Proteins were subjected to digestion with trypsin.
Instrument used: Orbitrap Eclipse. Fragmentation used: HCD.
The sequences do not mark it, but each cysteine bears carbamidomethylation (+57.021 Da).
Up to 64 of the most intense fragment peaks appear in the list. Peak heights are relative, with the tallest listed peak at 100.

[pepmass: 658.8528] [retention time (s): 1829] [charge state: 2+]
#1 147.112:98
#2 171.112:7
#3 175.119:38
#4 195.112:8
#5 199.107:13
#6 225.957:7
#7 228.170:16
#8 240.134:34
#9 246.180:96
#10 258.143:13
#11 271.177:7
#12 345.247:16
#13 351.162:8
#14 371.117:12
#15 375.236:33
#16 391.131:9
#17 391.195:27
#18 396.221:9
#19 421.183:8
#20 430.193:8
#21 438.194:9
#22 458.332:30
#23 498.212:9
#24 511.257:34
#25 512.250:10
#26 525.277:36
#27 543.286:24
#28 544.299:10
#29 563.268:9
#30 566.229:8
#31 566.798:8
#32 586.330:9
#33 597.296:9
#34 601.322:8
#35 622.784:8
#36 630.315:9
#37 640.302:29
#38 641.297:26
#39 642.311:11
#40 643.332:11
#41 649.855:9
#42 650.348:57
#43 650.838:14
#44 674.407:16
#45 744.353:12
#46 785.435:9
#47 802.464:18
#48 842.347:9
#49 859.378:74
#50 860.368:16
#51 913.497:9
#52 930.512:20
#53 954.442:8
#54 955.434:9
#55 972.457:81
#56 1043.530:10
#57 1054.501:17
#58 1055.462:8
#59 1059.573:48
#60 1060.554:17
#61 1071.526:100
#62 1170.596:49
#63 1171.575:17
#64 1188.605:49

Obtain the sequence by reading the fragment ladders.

Charge 2+ and m/z 658.8528 put the neutral mass of the precursor at 1315.691 Da.

The y ions, taken from the C-terminus, build up from water plus a proton (19.018):
y1 147.112: +128.094 = K
y2 246.180: +99.068 = V
y3 345.247: +99.067 = V
y4 458.332: +113.085 = L/I
y6 674.407: +216.075 = a gap (could be D + T, or E + S, in either order)
y7 802.464: +128.057 = Q
y8 930.512: +128.048 = Q
y9 1059.573: +129.061 = E
y10 1188.605: +129.032 = E
End of the y ladder to MH+: 128.09 = K

For the b series, read from the N-terminus and start from a proton (1.007):
b2 258.143: +257.136 = a gap (could be A + W, or E + K, or R + T, in either order)
b? 744.353: +486.210 = a gap of unknown composition
b? 859.378: +115.025 = D
b? 972.457: +113.079 = L/I
b? 1071.526: +99.069 = V
b? 1170.596: +99.070 = V
MH+ less water exceeds the last b ion by 128.09, corresponding to K

b 744.353 plus y 674.407 differs from the neutral mass plus two protons by 101.05 = T

KEEQQTDLVVK, calculated mass 1315.698 Da, is the peptide that was matched. The steps do not tell L from I, so the letters chosen there are not shown by the ladders.

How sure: 99%
Ions assigned:
| m/z | ion |
|---|---|
| 147.11 | y1 |
| 228.17 | y2-H2O |
| 240.13 | b2-H2O |
| 246.18 | y2 |
| 258.14 | b2 |
| 345.25 | y3 |
| 421.18 | b7-H2O++ |
| 430.19 | b7++ |
| 458.33 | y4 |
| 498.21 | b4-NH3 |
| 649.86 | precursor-H2O++ |
| 650.35 | precursor-NH3++ |
| 674.41 | y6 |
| 744.35 | b6 |
| 785.44 | y7-NH3 |
| 802.46 | y7 |
| 842.35 | b7-NH3 |
| 859.38 | b7 |
| 913.50 | y8-NH3 |
| 930.51 | y8 |
| 954.44 | b8-H2O |
| 955.43 | b8-NH3 |
| 972.46 | b8 |
| 1043.53 | a9 |
| 1054.50 | b9-NH3 |
| 1059.57 | y9 |
| 1071.53 | b9 |
| 1170.60 | b10 |
| 1171.58 | y10-NH3 |
| 1188.61 | y10 |